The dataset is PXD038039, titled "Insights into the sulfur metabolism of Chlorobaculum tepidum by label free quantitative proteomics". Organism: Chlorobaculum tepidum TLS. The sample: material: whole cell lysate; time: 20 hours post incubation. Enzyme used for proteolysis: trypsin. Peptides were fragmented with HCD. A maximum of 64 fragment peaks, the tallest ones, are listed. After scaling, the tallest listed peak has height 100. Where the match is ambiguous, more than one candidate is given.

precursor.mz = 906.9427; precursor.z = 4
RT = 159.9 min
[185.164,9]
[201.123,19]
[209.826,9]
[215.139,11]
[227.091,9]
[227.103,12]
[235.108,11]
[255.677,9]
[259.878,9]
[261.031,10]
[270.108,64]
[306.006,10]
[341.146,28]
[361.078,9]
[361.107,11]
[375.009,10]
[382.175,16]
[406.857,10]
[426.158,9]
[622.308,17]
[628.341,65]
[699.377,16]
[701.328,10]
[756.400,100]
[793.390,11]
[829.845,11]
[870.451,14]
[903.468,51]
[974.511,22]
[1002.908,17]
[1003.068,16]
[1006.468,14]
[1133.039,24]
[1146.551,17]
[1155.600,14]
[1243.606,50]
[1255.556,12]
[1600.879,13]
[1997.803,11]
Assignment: VM[Oxidation]KDSTDVAEYLLTEHYVATVPGDAFGAPENLR (prob. 0.90)
Elemental formula: C160H246N40O54S
Monoisotopic mass: 3623.7454 Da
Intensity explained: 67%
Bonds covered: 9 of 32
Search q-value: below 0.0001
Protein: Aspartate/prephenate aminotransferase (CT0966, Q8KDS8)
Organism: Chlorobaculum tepidum
Measured neutral mass: 3623.742 Da
Order taken from the database: V1-Y11, L12-Y17, V18-V21, G23-D24, P29-R33
Fragment ions: int TV (201.123); int LT (215.139); int PE (227.103); int PGD (270.108); int PEN (341.146); y(12)^2+ (622.308); y(5) (628.341); y(6) (699.377); y(7) (756.400); y(8) (903.468); y(9) (974.511); b(17)^2+ (1006.468); b(20)-H2O^2+ (1133.039); y(11) (1146.551); y(12) (1243.606); b(11) (1255.556)